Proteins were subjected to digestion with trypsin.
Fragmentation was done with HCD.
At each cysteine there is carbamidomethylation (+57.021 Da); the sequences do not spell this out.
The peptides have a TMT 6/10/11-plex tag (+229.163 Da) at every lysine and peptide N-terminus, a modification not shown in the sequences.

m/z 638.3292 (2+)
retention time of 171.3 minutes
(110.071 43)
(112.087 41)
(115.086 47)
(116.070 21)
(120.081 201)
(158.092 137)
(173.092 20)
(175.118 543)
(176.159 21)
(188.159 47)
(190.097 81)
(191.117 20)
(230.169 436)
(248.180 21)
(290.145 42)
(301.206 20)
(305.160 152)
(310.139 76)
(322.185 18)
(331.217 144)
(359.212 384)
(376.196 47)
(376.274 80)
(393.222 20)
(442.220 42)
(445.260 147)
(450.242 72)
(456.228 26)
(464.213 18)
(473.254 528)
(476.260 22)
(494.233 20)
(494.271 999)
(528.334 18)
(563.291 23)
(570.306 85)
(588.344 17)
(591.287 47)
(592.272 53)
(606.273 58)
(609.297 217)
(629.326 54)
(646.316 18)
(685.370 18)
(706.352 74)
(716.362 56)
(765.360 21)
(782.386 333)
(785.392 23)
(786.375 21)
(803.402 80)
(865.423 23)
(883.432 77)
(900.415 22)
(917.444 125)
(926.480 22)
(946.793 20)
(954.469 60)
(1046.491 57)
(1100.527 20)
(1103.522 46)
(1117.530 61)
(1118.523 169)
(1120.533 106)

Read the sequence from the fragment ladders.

Charge 2+ and m/z 638.3292 put the neutral mass of the precursor at 1274.644 Da.

y series (read from the C-terminus; start 19.018, water plus a proton):
y1 175.118: +156.100 = R
y2 322.185: +147.067 = F
y3 393.222: +71.037 = A
y4 494.271: +101.049 = T
y5 609.297: +115.026 = maybe D
y6 706.352: +97.055 = P
y7 803.402: +97.050 = P
y8 917.444: +114.042 = N
Last y ion to whole peptide (MH+): 358.21 = E with the terminal +229.16

The b-ion series, read from the N-terminus, with a start of 1.007 (one proton):
b1 359.212: +358.205 = E with the terminal +229.16
b2 473.254: +114.042 = N
b3 570.306: +97.052 = P
b5 782.386: +212.080 = tentatively D + P, order unknown
b6 883.432: +101.046 = T
b7 954.469: +71.037 = A
How far from the last b ion to MH+ minus water? 303.17 = tentatively F + R, order unknown

Putting the steps together: ENPP<gap 115.026>TAFR. This is not a full sequence.

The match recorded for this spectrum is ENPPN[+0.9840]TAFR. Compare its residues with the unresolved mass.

115.026: N[+0.9840], 115.027 by calculation
The whole peptide comes to 1274.646 Da, against 1274.644 measured.

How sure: 0.99
Annotated peaks:
175.118,y1
322.185,y2
393.222,y3
494.271,y4
609.297,y5
706.352,y6
803.402,y7
917.444,y8
359.212,b1
473.254,b2
570.306,b3
782.386,b5
883.432,b6
954.469,b7
158.092,y1-NH3
305.160,y2-NH3
376.196,y3-NH3
476.260,y4-H2O
591.287,y5-H2O
592.272,y5-NH3
785.392,y7-H2O
786.375,y7-NH3
900.415,y8-NH3
456.228,b2-NH3
765.360,b5-NH3
865.423,b6-H2O
331.217,a1
445.260,a2
926.480,a7
629.326,precursor-H2O++
173.092,internal TA
310.139,internal PPN[+0.9840]
112.087,immonium R-NH3
120.081,immonium F
230.169,tag ion